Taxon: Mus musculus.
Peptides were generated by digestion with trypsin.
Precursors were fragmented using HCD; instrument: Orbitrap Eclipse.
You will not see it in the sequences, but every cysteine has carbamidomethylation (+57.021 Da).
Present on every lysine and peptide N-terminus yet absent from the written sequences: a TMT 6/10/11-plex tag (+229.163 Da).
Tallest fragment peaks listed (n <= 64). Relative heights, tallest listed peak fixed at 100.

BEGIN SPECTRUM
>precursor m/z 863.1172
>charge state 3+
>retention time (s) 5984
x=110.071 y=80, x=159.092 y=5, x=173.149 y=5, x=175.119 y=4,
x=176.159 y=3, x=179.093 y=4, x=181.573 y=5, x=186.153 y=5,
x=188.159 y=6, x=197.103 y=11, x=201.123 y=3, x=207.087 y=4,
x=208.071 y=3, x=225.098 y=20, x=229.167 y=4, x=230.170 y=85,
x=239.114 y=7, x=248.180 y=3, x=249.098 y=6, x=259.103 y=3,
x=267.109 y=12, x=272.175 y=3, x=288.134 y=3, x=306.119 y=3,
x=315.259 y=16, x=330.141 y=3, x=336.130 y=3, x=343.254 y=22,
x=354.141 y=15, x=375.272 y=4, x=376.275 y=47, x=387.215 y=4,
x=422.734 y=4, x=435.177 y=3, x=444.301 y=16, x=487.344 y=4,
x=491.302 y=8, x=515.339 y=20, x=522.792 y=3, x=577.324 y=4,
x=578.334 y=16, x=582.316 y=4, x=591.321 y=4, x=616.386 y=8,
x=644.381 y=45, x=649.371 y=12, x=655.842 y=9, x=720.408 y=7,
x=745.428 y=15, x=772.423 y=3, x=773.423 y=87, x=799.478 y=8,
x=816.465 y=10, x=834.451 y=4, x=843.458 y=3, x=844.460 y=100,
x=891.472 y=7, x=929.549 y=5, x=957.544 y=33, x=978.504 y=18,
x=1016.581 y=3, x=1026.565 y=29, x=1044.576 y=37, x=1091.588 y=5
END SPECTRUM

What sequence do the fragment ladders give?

The 3+ precursor ion, m/z 863.1172, has neutral mass 2586.330 Da.

Stepping through the y ions from the C-terminus, beginning from water plus a proton (19.018):
y1 376.275: +357.257 = K(+229.16)
y2 491.302: +115.027 = D
y3 578.334: +87.032 = S
y4 649.371: +71.037 = A
y5 720.408: +71.037 = A
y6 834.451: +114.043 = N
y7 891.472: +57.021 = G
y8 978.504: +87.032 = S
y9 1091.588: +113.084 = L/I
From the end of the y ladder to the whole peptide (MH+): 1495.75 = a gap of unknown composition

b ladder as read from the N-terminus, with a proton (1.007) as the base:
b1 343.254: +342.247 = L/I with the terminal +229.16
b2 444.301: +101.047 = T
b3 515.339: +71.038 = A
b4 644.381: +129.042 = E
b5 773.423: +129.042 = E
b6 844.460: +71.037 = A
b7 957.544: +113.084 = L/I
b8 1044.576: +87.032 = S

The complement of y 1091.588 lies 452.18 from b 1044.576: a gap of unknown composition

Putting the steps together: LTAEEALS[gap 452.18]LSGNAASDK. This is not a full sequence. L is written for L/I.

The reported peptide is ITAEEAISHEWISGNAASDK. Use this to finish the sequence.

452.18 = HEW (calculated 452.181)
Its calculated mass is 2586.333 Da, and the precursor gives 2586.330.

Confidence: 0.99
Peak assignments: 376.28: y_1, 491.30: y_2, 578.33: y_3, 649.37: y_4, 720.41: y_5, 834.45: y_6, 891.47: y_7, 978.50: y_8, 1091.59: y_9, 343.25: b_1, 444.30: b_2, 515.34: b_3, 644.38: b_4, 773.42: b_5, 844.46: b_6, 957.54: b_7, 1044.58: b_8, 591.32: b_9^2, 655.84: b_10^2, 1026.57: b_8-H2O, 582.32: b_9-H2O^2, 315.26: a_1, 487.34: a_3, 616.39: a_4, 745.43: a_5, 816.47: a_6, 929.55: a_7, 1016.58: a_8, 197.10: internal SH-CO, 201.12: internal IS, 207.09: internal SH-H2O, 225.10: internal SH, 239.11: internal HE-CO, 249.10: internal HE-H2O, 259.10: internal SGN, 267.11: internal HE, 330.14: internal SGNA, 336.13: internal SHE-H2O, 354.14: internal SHE, 110.07: Imm-H, 159.09: Imm-W, 230.17: tag ion